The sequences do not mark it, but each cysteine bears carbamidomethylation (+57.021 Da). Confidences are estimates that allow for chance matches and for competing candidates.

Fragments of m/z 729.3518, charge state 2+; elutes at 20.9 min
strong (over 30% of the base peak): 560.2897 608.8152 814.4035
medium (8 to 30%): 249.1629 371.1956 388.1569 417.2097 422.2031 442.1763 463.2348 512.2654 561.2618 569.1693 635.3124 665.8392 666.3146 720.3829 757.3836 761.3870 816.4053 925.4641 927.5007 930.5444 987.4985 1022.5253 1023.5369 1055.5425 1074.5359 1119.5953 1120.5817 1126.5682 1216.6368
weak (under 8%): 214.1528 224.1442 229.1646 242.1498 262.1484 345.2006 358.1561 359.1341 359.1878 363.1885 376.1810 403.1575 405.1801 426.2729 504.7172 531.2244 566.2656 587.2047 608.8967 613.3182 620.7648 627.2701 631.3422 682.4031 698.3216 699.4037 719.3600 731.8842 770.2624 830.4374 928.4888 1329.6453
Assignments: y2 +SR (262.1484), y5 +PSD (561.2618), y7 +PV (757.3836), y8 +G (814.4035), y9 +L (927.5007), y10 +Q (1055.5425), b3 +ELC (403.1575), b4 +Q (531.2244), b5-NH3 (627.2701)
Proposed sequence: ELCQLGPVPSDSR - very strong, 99%
Mods: only the fixed ones; Chemical formula: C60H100N18O22S; Calculated monoisotopic mass: 1456.6980 Da; Error: -6.2 ppm; Backbone bonds with an ion: 6 of 12; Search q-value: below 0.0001; Source protein: Protein unc-13 homolog D (Unc13d, B2RUP2); Protein's organism: Mus musculus; Residues whose order the peaks leave open: E1-C3, P7-V8, P9-D11, S12-R13

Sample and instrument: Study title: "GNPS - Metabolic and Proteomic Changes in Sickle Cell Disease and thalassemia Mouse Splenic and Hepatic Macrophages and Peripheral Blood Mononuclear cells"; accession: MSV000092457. Sample: Mus musculus. Sample details: material: spleen macrophages; health: beta-thalassemia; genotype: Hbbth3/+ (heterozygous beta1/beta2 globin deletion). Digestion enzyme: trypsin. Data were collected on timsTOF Pro 2.